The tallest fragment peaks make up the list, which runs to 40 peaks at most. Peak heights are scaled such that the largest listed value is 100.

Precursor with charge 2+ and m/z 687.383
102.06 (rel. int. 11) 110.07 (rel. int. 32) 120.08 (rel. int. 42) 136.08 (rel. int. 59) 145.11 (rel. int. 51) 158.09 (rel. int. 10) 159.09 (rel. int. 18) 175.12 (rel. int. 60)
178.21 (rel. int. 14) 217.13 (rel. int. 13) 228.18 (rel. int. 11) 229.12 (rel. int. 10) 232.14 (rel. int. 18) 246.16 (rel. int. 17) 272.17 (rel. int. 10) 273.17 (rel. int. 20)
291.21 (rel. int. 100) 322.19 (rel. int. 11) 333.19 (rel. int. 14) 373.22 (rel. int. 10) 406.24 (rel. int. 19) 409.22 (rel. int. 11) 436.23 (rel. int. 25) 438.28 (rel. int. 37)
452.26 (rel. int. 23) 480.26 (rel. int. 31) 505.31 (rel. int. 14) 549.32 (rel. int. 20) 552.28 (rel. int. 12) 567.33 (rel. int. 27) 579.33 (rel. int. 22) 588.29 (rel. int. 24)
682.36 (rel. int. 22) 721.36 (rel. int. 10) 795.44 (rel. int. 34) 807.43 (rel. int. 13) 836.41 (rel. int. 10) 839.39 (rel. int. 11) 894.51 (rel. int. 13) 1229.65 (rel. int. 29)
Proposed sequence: [+144.1021]-STFVLDEFK[+144.1021]
Match confidence: confident
Calculated mass: 1372.7482 Da
Protein: Elongation factor 1-gamma (Eef1g, Q9D8N0)
Taxon: Mus musculus
Order taken from the database: none
Interpreted peaks: 291.21 y1; 145.11 whole tag; 120.08 imm F; 438.28 y2; 795.44 y5; 480.26 b3; 567.33 y3; 452.26 a3; 682.36 y4; 579.33 b4; 549.32 y3-H2O; 232.14 b1; 333.19 b2; 894.51 y6; 807.43 b6; 102.06 imm E; 229.12 int LD

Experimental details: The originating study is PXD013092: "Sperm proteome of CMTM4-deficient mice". In terms of species, the sample is from Mus musculus. Conditions of this sample: material: sperm; itraq mix: Cmtm4 knockout and wild type. Cleavage enzyme: trypsin. Measured on Q Exactive.